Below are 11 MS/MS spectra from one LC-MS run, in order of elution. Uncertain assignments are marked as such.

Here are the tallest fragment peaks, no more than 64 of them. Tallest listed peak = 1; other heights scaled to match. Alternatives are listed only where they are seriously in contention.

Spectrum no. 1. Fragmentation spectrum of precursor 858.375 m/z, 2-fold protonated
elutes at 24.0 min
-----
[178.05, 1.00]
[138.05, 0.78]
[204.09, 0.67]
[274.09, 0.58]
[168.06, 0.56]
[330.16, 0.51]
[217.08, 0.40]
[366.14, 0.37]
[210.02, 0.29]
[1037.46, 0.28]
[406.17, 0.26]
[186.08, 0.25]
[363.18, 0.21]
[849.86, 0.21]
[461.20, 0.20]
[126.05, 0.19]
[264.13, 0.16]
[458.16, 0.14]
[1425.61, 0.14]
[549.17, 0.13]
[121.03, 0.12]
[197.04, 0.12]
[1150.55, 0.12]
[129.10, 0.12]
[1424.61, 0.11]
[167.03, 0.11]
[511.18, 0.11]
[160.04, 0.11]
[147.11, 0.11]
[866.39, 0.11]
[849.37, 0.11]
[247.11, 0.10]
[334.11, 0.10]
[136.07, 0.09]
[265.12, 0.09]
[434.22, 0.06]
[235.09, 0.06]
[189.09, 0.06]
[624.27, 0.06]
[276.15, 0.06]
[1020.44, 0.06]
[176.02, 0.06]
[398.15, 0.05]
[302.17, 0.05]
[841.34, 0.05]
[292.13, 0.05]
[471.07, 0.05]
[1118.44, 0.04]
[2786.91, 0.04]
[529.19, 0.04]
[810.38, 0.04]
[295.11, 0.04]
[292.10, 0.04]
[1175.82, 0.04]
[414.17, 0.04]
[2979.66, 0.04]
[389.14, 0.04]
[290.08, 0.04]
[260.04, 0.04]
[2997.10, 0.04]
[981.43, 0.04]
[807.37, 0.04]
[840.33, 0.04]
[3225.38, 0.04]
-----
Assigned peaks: 147.11 is y1+ +K; 276.15 is y2+ +E; 363.18 is y3+ +S; 434.22 is y4+ +A; 866.39 is y8+; 1037.46 is y10+ +GN; 1150.55 is y11+ +L; 1424.61 is y14+ +GGC(cam); 292.13 is b2+ +QY; 406.17 is b4+ +GG; 129.10 is y1-H2O+; 1020.44 is y10-NH3+; 389.14 is b4-NH3+; 549.17 is b5-NH3+; 264.13 is a2+; 849.37 is precursor-H2O++; 849.86 is precursor-NH3++; 136.07 is immonium Y; 1425.61 is y14+ M+1
Peptide matches:
1) QYGGC(cam)LGNGNNFASEK: 0.99
Modified residues: carbamidomethylation on C5 | Intensity explained: 23% | Protein: Protein AMBP (AMBP, A0A5F5PEG5) | Location: 260-275 | Neutral mass: 1714.735 Da

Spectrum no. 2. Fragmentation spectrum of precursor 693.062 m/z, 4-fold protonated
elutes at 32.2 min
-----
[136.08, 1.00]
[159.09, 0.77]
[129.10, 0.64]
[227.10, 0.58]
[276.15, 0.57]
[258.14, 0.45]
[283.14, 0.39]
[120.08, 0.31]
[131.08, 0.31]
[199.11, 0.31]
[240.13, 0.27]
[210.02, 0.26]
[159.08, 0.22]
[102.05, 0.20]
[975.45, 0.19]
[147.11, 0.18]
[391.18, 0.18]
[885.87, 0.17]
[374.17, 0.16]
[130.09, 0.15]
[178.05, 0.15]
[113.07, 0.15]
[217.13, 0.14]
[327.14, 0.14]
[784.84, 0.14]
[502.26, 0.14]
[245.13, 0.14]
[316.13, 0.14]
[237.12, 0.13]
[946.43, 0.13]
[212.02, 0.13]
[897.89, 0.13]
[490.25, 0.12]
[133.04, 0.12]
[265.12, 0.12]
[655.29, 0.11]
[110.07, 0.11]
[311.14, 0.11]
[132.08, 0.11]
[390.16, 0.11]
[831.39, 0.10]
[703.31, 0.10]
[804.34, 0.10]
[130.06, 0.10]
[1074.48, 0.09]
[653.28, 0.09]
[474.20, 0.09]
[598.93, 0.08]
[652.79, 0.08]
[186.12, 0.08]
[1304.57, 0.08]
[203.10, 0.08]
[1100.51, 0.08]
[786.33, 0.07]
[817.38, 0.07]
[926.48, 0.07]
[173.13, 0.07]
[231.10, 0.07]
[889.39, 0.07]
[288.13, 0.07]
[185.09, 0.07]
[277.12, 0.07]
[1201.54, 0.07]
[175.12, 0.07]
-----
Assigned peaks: 147.11 is y1+ +K; 276.15 is y2+ +E; 391.18 is y3+ +D; 490.25 is y4+ +V; 831.39 is y6+ +FH(cam); 946.43 is y7+ +D; 1074.48 is y8+ +Q; 1304.57 is y10+ +TE; 652.79 is y10++; 703.31 is y11++ +T; 784.84 is y12++ +Y; 897.89 is y14++ +PE; 598.93 is y14+++; 159.08 is b2+ +GT; 474.20 is b4+ +WE; 975.45 is b8+; 1201.54 is b10+ +PE; 129.10 is y1-H2O+; 130.09 is y1-NH3+; 258.14 is y2-H2O+; 327.14 is b3-H2O+; 131.08 is a2+; 185.09 is int TT-H2O; 199.11 is int EP-CO; 203.10 is int TT; 217.13 is int PF-CO; 227.10 is int EP; 231.10 is int TE; 237.12 is int YT-CO; 245.13 is int PF; 265.12 is int YT; 277.12 is int FE; 288.13 is int TW; 316.13 is int WE; 374.17 is int PFE; 390.16 is int PEY; 502.26 is int EKPF; 102.05 is immonium E; 110.07 is immonium H; 120.08 is immonium F; 136.08 is immonium Y; 159.09 is immonium W
Peptide matches:
1) GTWEKPFEPEYTTEQDFH(cam)VDEK: 0.70
2) anything else: 0.30
Neutral mass: 2768.219 Da

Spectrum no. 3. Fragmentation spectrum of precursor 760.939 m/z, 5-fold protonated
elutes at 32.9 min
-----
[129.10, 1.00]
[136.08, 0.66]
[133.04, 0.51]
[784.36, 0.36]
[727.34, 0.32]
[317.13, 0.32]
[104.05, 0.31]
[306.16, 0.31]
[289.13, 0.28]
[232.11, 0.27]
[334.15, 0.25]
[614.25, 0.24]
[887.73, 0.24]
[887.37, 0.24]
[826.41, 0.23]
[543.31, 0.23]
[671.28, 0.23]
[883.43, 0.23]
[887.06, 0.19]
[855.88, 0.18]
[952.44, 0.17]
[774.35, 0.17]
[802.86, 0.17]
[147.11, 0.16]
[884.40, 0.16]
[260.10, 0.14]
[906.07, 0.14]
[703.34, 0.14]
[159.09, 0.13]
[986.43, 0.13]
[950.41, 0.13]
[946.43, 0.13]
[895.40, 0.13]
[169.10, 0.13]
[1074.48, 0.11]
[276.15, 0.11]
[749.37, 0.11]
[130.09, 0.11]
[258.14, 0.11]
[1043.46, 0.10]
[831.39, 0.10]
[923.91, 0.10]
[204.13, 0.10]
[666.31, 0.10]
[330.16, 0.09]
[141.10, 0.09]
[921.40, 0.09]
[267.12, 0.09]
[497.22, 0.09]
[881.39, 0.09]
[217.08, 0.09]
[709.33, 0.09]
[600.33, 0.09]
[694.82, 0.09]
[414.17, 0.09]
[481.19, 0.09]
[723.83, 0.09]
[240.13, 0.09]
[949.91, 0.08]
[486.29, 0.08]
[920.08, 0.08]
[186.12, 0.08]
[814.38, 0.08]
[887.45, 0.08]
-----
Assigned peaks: 147.11 is y1+ +K; 276.15 is y2+ +E; 486.29 is y4+ +PL; 543.31 is y5+ +G; 703.34 is y6+ +C(cam); 831.39 is y7+ +Q; 946.43 is y8+ +D; 1074.48 is y9+ +Q; 666.31 is y11++ +EK; 723.83 is y12++ +D; 774.35 is y13++ +T; 855.88 is y14++ +Y; 921.40 is y15++ +M; 887.06 is y21+++; 906.07 is y22+++ +G; 414.17 is b3+ +EFH; 614.25 is b5+ +EA; 727.34 is b6+ +I; 826.41 is b7+ +V; 986.43 is b8+ +C(cam); 923.91 is b15++; 129.10 is y1-H2O+; 130.09 is y1-NH3+; 258.14 is y2-H2O+; 814.38 is y7-NH3+; 709.33 is b6-H2O+; 317.13 is int C(cam)VG; 330.16 is int SEI; 104.05 is immonium M; 133.04 is immonium C(cam); 136.08 is immonium Y
Peptide matches:
1) EFHEAIVC(cam)VGMDK(glut)SEIMYTDEKQDQC(cam)GPLEK: 0.75
2) anything else: 0.25
Neutral mass: 3799.659 Da

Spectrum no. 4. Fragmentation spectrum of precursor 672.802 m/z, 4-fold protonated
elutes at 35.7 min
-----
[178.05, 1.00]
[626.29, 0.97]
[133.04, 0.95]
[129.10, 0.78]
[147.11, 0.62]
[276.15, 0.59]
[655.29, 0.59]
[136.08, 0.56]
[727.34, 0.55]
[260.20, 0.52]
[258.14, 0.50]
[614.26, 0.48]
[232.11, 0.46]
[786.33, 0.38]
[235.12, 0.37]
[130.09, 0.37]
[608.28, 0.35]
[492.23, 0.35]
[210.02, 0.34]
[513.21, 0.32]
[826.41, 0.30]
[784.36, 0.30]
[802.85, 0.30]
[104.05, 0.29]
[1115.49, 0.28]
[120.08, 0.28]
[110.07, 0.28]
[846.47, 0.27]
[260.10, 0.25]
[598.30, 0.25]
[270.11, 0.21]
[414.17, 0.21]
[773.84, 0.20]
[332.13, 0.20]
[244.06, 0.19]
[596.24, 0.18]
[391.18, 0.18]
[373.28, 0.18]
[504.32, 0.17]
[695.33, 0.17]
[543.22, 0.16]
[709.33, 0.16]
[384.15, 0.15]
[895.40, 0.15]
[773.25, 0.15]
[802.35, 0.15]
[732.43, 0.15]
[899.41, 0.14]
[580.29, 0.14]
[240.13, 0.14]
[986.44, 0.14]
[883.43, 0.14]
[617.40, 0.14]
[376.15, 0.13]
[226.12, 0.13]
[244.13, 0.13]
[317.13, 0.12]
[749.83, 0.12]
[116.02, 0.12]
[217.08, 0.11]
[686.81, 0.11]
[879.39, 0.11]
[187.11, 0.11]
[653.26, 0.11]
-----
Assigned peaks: 147.11 is y1+ +K; 276.15 is y2+ +E; 391.18 is y3+ +D; 492.23 is y4+ +T; 655.29 is y5+ +Y; 786.33 is y6+ +M; 899.41 is y7+ +I; 1115.49 is y9+ +SE; 773.84 is y12++ +MDK(cam); 802.35 is y13++ +G; 414.17 is b3+ +EFH; 543.22 is b4+ +E; 614.26 is b5+ +A; 727.34 is b6+ +I; 826.41 is b7+ +V; 986.44 is b8+ +C(cam); 895.40 is b15++; 129.10 is y1-H2O+; 130.09 is y1-NH3+; 258.14 is y2-H2O+; 596.24 is b5-H2O+; 709.33 is b6-H2O+; 217.08 is int SE; 232.11 is int VC(cam)-CO; 260.10 is int VC(cam); 317.13 is int C(cam)VG; 104.05 is immonium M; 110.07 is immonium H; 120.08 is immonium F; 133.04 is immonium C(cam); 136.08 is immonium Y
Peptide matches:
1) EFHEAIVC(cam)VGMDK(cam)SEIMYTDEK: 0.35
2) EFHEAIVC(cam)VGM(cam)DKSEIMYTDEK: 0.20
3) EFHEAIVC(cam)VGMD(cam)KSEIMYTDEK: 0.15
4) anything else: 0.30
Neutral mass: 2687.179 Da

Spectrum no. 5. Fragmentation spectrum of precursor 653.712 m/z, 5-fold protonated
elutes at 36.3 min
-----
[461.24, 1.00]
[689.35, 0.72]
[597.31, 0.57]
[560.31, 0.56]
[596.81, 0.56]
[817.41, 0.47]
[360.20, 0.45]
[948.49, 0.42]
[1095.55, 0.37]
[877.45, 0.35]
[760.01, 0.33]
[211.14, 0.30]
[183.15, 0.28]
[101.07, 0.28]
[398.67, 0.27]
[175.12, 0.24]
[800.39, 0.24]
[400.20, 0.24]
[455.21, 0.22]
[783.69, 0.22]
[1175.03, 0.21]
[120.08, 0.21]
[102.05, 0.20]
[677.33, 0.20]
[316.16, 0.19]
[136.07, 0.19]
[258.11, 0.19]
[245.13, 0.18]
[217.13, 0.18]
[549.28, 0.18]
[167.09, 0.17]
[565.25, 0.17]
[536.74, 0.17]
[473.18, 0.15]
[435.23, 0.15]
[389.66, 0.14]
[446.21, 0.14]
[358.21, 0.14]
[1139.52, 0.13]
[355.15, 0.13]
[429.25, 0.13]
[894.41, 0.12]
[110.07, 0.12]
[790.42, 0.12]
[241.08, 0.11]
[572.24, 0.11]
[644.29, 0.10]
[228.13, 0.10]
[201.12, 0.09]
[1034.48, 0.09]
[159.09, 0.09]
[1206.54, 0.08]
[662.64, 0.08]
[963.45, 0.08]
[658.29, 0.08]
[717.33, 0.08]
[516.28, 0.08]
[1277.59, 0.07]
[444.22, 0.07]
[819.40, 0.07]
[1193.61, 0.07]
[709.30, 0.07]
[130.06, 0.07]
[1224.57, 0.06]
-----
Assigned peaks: 175.12 is y1+ +R; 360.20 is y3+ +GQ; 461.24 is y4+ +T; 560.31 is y5+ +V; 689.35 is y6+ +E; 817.41 is y7+ +Q; 473.18 is b3+ +H(cam)YD; 572.24 is b4+ +V; 709.30 is b5+ +H; 355.15 is b5++; 398.67 is b6++ +S; 455.21 is b7++ +L; 536.74 is b8++ +Y; 565.25 is b9++ +G; 658.29 is b10++ +W; 894.41 is b14++; 662.64 is b16+++ +PT; 1139.52 is b18++ +YE; 760.01 is b18+++; 1175.03 is b19++ +A; 783.69 is b19+++; 1224.57 is b20++ +V; 444.22 is y4-NH3+; 800.39 is y7-NH3+; 400.20 is y7-H2O++; 389.66 is b6-H2O++; 446.21 is b7-H2O++; 167.09 is a1+; 201.12 is int SL; 228.13 is int VQ; 258.11 is int QE; 101.07 is immonium Q; 102.05 is immonium E; 110.07 is immonium H; 136.07 is immonium Y; 159.09 is immonium W
Peptide matches:
1) H(cam)YDVHSLYGWSQTRPTYEAVQEVTGQR: 0.50
2) (cam)-HYDVHSLYGWSQTRPTYEAVQEVTGQR: 0.20
3) HYD(cam)VHSLYGWSQTRPTYEAVQEVTGQR: 0.05
4) anything else: 0.25
Neutral mass: 3263.524 Da

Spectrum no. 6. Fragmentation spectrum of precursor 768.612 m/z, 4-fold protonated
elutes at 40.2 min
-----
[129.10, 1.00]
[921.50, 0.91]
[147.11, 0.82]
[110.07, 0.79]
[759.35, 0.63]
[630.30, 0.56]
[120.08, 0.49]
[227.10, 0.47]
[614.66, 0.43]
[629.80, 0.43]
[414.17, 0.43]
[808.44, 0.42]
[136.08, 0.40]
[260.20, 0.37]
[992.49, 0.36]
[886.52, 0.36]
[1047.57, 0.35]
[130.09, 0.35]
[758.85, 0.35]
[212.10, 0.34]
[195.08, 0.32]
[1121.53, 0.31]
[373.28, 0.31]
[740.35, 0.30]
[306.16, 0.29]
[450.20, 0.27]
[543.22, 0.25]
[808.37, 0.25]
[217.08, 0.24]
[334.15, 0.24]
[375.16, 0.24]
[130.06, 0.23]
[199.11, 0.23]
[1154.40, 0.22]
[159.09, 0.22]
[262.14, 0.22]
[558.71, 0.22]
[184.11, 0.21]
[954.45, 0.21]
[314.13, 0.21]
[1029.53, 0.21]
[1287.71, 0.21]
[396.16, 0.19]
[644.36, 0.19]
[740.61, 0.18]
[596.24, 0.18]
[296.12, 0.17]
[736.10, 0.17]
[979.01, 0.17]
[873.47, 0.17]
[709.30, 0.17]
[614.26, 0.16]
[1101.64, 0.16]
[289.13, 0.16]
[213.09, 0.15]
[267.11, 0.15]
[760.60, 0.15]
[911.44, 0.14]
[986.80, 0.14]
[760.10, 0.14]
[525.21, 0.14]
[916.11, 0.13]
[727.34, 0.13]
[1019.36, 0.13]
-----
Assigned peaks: 147.11 is y1+ +K; 260.20 is y2+ +L; 373.28 is y3+ +I; 886.52 is y8+; 1101.64 is y10+ +SK; 1287.71 is y12+ +GE; 644.36 is y12++; 808.44 is y15++ +SLQ; 921.50 is y17++ +PE; 614.66 is y17+++; 979.01 is y18++ +D; 1029.53 is y19++ +T; 212.10 is b2+ +NP; 129.10 is y1-H2O+; 130.09 is y1-NH3+; 195.08 is b2-NH3+; 184.11 is a2+; 296.12 is int TDP-H2O; 314.13 is int TDP; 110.07 is immonium H; 120.08 is immonium F
Peptide matches:
1) NPDDSNHSFTDPESLQGESKGDILDILK: 0.90
Modified residues: none | Intensity explained: 44% | Protein: Serpin family G member 1 (SERPING1, F7CZW9) | Location: 116-143 | Neutral mass: 3070.419 Da

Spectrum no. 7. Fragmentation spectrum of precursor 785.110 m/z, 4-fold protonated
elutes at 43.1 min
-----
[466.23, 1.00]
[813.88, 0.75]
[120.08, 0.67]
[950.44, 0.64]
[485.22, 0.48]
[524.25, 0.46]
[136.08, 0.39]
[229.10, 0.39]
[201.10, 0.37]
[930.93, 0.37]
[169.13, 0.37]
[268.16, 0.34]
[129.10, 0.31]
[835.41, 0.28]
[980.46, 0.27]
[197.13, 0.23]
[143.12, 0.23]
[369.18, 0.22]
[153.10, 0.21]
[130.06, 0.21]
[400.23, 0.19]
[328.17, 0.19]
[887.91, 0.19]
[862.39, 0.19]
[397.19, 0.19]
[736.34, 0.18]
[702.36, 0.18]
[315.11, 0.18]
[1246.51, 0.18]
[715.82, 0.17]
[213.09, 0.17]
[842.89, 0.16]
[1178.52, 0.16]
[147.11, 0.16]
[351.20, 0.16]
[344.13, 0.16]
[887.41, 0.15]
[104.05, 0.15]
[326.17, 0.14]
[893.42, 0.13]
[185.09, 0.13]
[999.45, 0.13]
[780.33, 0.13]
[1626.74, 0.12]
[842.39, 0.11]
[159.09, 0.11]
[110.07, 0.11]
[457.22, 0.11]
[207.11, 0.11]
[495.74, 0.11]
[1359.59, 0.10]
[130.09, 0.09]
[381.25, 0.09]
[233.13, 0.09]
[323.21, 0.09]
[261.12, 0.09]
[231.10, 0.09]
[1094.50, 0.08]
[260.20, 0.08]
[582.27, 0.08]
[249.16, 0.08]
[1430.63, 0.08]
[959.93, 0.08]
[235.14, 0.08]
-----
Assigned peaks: 147.11 is y1+ +K; 260.20 is y2+ +I; 702.36 is y6+; 862.39 is y7+ +C(cam); 999.45 is y8+ +H; 1246.51 is y10+ +SC(cam); 1359.59 is y11+ +L; 1430.63 is y12+ +A; 715.82 is y12++; 1626.74 is y14+ +PV; 813.88 is y14++; 887.41 is y15++ +F; 930.93 is y16++ +S; 980.46 is y17++ +V; 1094.50 is y19++ +PM; 268.16 is b2+ +(cam)-LP; 485.22 is b4+ +GC(cam); 582.27 is b5+ +P; 736.34 is b7+ +PG; 835.41 is b8+ +V; 950.44 is b9+ +D; 1178.52 is b11+ +PM; 129.10 is y1-H2O+; 130.09 is y1-NH3+; 143.12 is a1+; 457.22 is a4+; 169.13 is int PV-CO; 185.09 is int DP-CO; 197.13 is int PV; 201.10 is int PM-CO; 213.09 is int DP; 229.10 is int PM; 315.11 is int PGC(cam); 328.17 is int PMV; 344.13 is int DPM; 351.20 is int PPGV; 369.18 is int PGVD; 381.25 is int PVAL; 466.23 is int PPGVD; 104.05 is immonium M; 110.07 is immonium H; 120.08 is immonium F; 887.91 is y15++ M+1
Peptide matches:
1) (cam)-LPGC(cam)PPGVDPMVSFPVALSC(cam)HC(cam)GPC(cam)QIK: 0.65
2) anything else: 0.35
Neutral mass: 3136.411 Da

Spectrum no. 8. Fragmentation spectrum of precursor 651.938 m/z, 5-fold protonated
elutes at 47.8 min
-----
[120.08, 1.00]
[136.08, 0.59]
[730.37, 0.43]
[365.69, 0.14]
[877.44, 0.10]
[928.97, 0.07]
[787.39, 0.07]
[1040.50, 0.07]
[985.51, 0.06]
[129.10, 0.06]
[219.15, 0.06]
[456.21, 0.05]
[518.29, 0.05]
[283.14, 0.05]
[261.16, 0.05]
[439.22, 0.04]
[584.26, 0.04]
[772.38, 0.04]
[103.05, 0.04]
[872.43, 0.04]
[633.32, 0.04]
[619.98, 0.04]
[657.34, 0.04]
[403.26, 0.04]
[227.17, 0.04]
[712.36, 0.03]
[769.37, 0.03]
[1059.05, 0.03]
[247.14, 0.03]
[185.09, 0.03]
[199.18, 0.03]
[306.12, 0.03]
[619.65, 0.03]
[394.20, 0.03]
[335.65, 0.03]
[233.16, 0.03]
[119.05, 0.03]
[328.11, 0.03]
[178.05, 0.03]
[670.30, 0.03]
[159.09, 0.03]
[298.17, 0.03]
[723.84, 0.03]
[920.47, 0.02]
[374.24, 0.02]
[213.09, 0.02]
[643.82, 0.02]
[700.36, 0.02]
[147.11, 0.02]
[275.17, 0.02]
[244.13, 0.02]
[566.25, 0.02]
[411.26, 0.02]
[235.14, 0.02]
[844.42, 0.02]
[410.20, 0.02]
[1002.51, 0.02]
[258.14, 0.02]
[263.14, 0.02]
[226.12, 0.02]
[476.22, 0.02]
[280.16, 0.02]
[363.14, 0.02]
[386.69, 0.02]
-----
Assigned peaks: 147.11 is y1+ +K; 712.36 is b6+; 129.10 is y1-H2O+; 258.14 is y2-H2O+
Peptide matches:
1) LPESERLPC(cam)SENHLALALNRLC(cam)VLH(cam)EK: 0.15
2) LPESERLPC(cam)SENH(cam)LALALNRLC(cam)VLHEK: 0.10
3) anything else: 0.75
Neutral mass: 3254.654 Da

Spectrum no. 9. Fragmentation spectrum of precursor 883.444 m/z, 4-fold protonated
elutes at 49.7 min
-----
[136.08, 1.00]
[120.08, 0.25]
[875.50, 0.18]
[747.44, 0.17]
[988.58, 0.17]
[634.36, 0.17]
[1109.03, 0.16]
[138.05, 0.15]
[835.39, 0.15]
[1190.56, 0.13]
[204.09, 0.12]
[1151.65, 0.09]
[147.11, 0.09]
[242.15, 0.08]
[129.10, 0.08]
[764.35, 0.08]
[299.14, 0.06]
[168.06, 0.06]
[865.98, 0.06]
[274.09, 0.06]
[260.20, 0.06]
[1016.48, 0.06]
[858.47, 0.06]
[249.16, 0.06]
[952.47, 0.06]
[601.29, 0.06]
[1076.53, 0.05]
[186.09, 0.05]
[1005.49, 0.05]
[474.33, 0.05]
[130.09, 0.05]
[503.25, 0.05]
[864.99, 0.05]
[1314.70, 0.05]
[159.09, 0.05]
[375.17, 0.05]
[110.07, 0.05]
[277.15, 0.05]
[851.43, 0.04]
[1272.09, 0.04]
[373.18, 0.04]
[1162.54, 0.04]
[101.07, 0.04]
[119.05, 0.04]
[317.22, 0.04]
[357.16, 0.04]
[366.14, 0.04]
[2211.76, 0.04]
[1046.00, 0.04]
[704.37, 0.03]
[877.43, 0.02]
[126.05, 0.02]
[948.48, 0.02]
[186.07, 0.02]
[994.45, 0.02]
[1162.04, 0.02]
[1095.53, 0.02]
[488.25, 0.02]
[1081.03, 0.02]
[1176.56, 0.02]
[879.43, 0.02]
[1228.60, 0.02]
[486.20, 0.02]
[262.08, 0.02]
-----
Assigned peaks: 147.11 is y1+ +K; 260.20 is y2+ +L; 474.33 is y4+ +TL; 634.36 is y5+ +C(cam); 747.44 is y6+ +I; 875.50 is y7+ +Q; 988.58 is y8+ +L; 1151.65 is y9+ +Y; 1314.70 is y10+ +Y; 373.18 is b3+ +RTD; 601.29 is b5+ +EV; 764.35 is b6+ +Y; 835.39 is b7+ +A; 948.48 is b8+ +L; 1005.49 is b9+ +G; 503.25 is b9++; 1076.53 is b10+ +A; 1016.48 is b18++; 1109.03 is b20++ +GQ; 1190.56 is b21++ +Y; 1272.09 is b22++ +Y; 129.10 is y1-H2O+; 130.09 is y1-NH3+; 858.47 is y7-NH3+; 186.09 is int GQ; 242.15 is int LQ; 249.16 is int YL-CO; 262.08 is int C(cam)T; 277.15 is int YL; 357.16 is int IC(cam)T-H2O; 375.17 is int IC(cam)T; 488.25 is int IC(cam)TL; 101.07 is immonium Q; 110.07 is immonium H; 120.08 is immonium F; 136.08 is immonium Y
Peptide matches:
1) RTDEVYALGAFDGLH(cam)TVEGQYYLQIC(cam)TLLK: 0.60
2) RTDEVYALGAFD(cam)GLHTVEGQYYLQIC(cam)TLLK: 0.10
3) RTDEVYALGAFDGLHTVE(cam)GQYYLQIC(cam)TLLK: 0.05
4) anything else: 0.25
Neutral mass: 3529.747 Da

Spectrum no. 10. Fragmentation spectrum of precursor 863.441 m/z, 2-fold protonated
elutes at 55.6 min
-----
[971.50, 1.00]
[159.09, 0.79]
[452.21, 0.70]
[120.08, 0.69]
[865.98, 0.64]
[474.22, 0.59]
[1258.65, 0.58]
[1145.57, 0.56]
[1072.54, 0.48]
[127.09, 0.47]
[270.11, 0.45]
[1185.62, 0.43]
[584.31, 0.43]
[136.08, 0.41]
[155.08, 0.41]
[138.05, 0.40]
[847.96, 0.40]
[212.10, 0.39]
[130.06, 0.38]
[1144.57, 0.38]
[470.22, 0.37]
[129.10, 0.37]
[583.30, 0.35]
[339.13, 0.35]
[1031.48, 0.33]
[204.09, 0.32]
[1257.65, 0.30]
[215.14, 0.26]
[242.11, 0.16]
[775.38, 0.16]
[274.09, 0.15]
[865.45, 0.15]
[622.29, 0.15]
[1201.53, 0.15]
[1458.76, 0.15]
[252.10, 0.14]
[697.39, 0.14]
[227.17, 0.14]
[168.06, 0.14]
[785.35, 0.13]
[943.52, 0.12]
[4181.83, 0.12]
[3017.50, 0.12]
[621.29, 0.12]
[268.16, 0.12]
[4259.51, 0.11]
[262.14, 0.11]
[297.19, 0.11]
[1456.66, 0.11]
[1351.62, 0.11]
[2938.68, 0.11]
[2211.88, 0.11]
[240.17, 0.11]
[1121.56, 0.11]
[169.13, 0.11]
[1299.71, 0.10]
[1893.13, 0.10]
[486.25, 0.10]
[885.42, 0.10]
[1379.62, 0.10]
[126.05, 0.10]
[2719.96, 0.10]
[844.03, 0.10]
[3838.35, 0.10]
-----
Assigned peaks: 262.14 is y2+ +DK; 474.22 is y4+ +PD; 621.29 is y5+ +F; 270.11 is b2+ +(cam)-DP; 470.22 is b4+ +SI; 583.30 is b5+ +I; 129.10 is y1-H2O+; 252.10 is b2-H2O+; 339.13 is b3-H2O+; 452.21 is b4-H2O+; 242.11 is a2+; 120.08 is immonium F; 136.08 is immonium Y
Peptide matches:
1) (cam)-DPSIILFVYFPDDK: 0.30
2) D(cam)PSIILFVYFPDDK: 0.10
3) anything else: 0.60
Neutral mass: 1724.867 Da

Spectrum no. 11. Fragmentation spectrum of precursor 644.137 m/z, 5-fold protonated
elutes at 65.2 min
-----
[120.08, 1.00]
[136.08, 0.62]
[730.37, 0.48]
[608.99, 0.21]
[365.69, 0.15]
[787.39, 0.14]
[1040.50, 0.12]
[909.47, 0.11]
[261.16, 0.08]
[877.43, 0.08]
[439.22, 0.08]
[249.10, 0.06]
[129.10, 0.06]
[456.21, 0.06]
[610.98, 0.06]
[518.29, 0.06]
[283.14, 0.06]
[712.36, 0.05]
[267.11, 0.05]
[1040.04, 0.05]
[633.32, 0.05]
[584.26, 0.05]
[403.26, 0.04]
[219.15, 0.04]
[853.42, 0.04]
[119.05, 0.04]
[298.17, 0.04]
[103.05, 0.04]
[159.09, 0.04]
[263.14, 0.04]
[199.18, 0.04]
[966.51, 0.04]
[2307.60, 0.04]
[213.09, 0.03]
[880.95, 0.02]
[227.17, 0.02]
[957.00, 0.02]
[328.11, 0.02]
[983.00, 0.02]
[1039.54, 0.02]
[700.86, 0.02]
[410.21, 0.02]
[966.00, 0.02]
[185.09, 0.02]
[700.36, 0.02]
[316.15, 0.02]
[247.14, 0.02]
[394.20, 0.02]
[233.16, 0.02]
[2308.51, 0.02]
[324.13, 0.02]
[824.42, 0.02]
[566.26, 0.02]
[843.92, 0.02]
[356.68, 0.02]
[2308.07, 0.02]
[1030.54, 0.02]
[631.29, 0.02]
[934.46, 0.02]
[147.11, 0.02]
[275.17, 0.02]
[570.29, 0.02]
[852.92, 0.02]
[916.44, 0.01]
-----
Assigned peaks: 147.11 is y1+ +K; 275.17 is y2+ +Q; 403.26 is y3+ +K; 518.29 is y4+ +D; 633.32 is y5+ +D; 877.43 is y7+ +FP; 439.22 is y7++; 1040.50 is y8+ +Y; 570.29 is y9++ +V; 700.36 is y11++ +LF; 267.11 is b2+ +EH; 631.29 is b5+ +IGH(cam); 316.15 is b5++; 916.44 is b7+ +VW; 852.92 is b14++; 909.47 is b15++ +I; 966.00 is b16++ +L; 1039.54 is b17++ +F; 129.10 is y1-H2O+; 249.10 is b2-H2O+; 712.36 is b6-H2O+; 843.92 is b14-H2O++; 957.00 is b16-H2O++; 1030.54 is b17-H2O++; 185.09 is int PS; 199.18 is int II-CO; 213.09 is int DP; 219.15 is int FV-CO; 227.17 is int II; 233.16 is int LF-CO; 247.14 is int FV; 261.16 is int LF; 263.14 is int VY; 298.17 is int PSI; 328.11 is int PDD; 410.21 is int FVY; 456.21 is int PDDK; 584.26 is int PDDKQ; 120.08 is immonium F; 136.08 is immonium Y; 159.09 is immonium W; 700.86 is y11++ M+1; 966.51 is b16++ M+1; 1040.04 is b17++ M+1
Peptide matches:
1) EHIGH(cam)VWFTKDPSIILFVYFPDDKQK: 0.70
2) anything else: 0.30
Neutral mass: 3215.649 Da

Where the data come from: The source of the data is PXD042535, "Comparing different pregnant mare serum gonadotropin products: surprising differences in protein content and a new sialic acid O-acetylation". The biological source of the sample is Equus caballus. The study compares the protein composition and the site-specific N-glycosylation of four commercial pregnant mare serum gonadotropin (equine chorionic gonadotropin) products by proteomics. Each product is one run, analysed for protein identification and glycopeptides. The enzyme used for digestion was trypsin. Acquisition was done on Q Exactive.